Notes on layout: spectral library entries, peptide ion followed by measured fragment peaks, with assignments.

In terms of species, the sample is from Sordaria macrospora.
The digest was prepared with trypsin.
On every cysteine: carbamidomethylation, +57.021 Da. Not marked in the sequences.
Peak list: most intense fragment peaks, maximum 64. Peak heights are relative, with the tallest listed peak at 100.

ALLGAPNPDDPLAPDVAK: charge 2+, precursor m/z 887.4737
1348.671 <100> [y13]
810.471 <75> [y8]
1137.576 <74> [y11]
529.298 <48> [y5]
313.186 <35>
212.103 <33> [internal PN]
398.276 <22> [a5]
674.839 <18> [y13++]
539.211 <17> [internal PNPDD]
820.381 <16>
925.497 <15> [y9]
185.128 <15> [b2]
600.336 <15> [y6]
285.192 <14>
355.234 <14> [b4]
381.249 <13>
426.270 <10> [b5]
569.290 <10> [y11++]
242.149 <9> [internal LGA]
1251.611 <9> [y12]
609.286 <8> [internal PDDPLA]
200.103 <8>
211.144 <8> [internal PL]
1476.703 <8>
157.133 <7> [a2]
218.149 <6> [y2]
317.218 <6> [y3]
268.164 <6>
328.114 <6> [internal PDD]
184.108 <5> [internal PN-CO]
1032.451 <5>
213.087 <4> [internal PD]
324.228 <4>
424.182 <4> [internal PNPD]
312.155 <4> [internal PDV]
167.081 <4>
327.239 <4> [a4]
522.183 <4>
188.139 <4>
1131.516 <4>
183.149 <3> [internal PL-CO]
171.113 <3> [internal LG]
383.190 <3> [internal APDV]
312.192 <3>
310.211 <3>
147.113 <3> [y1]
1330.645 <3>
1419.710 <3> [y14]
284.198 <3> [internal LLG]
710.361 <3> [y14++]
298.212 <3> [b3]
197.128 <2>
948.434 <2>
626.311 <2> [y12++]
803.355 <2>
749.346 <2>
1119.555 <2>
283.140 <2> [internal APN]
713.411 <2>
1202.554 <2>
920.432 <2>
821.367 <2>
1040.536 <2>
1262.566 <2>
Assignment confidence: very high